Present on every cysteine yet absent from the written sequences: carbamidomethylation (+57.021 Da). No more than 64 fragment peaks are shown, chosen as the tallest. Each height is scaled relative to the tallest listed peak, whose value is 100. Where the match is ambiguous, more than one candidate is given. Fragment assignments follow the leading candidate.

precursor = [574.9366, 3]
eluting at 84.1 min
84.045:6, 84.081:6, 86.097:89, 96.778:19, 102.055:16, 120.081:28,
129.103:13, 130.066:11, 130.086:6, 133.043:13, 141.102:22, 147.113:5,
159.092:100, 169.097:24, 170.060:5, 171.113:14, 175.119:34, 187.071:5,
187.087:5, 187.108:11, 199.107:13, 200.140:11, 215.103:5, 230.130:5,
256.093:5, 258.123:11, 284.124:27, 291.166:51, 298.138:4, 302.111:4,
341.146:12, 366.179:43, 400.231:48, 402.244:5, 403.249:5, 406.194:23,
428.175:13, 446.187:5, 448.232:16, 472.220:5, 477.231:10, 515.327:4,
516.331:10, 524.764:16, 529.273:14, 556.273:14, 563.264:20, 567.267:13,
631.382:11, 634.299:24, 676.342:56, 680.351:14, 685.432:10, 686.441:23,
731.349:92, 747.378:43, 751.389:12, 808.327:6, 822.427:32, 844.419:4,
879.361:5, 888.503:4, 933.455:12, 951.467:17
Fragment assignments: 175.119 [y1] | 448.232 [y3] | 563.264 [y4] | 634.299 [y5] | 731.349 [y6] | 366.179 [y6(2+)] | 844.419 [y7] | 808.327 [b7] | 879.361 [b8] | 200.140 [a2] | 284.124 [int PAD] | 84.045 [imm(E-18)] | 86.097 [imm(L/I)] | 102.055 [imm(E)] | 120.081 [imm(F)] | 133.043 [imm(C(cam))]
Call: QVFCSGEALPADLCR [0.99]
PTMs: only the fixed ones; Calculated mass: 1721.7865 Da; Error: +0.8 ppm; Share of listed intensity explained: 36%; Backbone bonds with an ion: 7 of 14; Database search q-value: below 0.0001; Protein's organism: Escherichia coli; Neutral mass: 1721.788 Da; Residues the ladder does not order: Q1-E7, L13-C14
Likely co-fragmented peptide: VDWAFEPQR (2+, m/z 574.28): 215.103 [b2] | 400.231 [y3] | 472.220 [b4] | 529.273 [y4] | 676.342 [y5] | 747.378 [y6] | 933.455 [y7]

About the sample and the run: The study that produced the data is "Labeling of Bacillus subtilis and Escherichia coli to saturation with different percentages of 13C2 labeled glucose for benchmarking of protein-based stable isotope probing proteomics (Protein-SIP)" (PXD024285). The study's record names Escherichia coli and Bacillus subtilis subsp. subtilis 6051-HGW. Sample conditions: strain: K12; material: cells; medium: M9 minimal medium with glucose; treatment: glucose-2-13C labeling; dose: 0% 13C2 glucose (natural abundance). Protease for the digest: trypsin. Recorded with HCD fragmentation (instrument: Q Exactive Plus).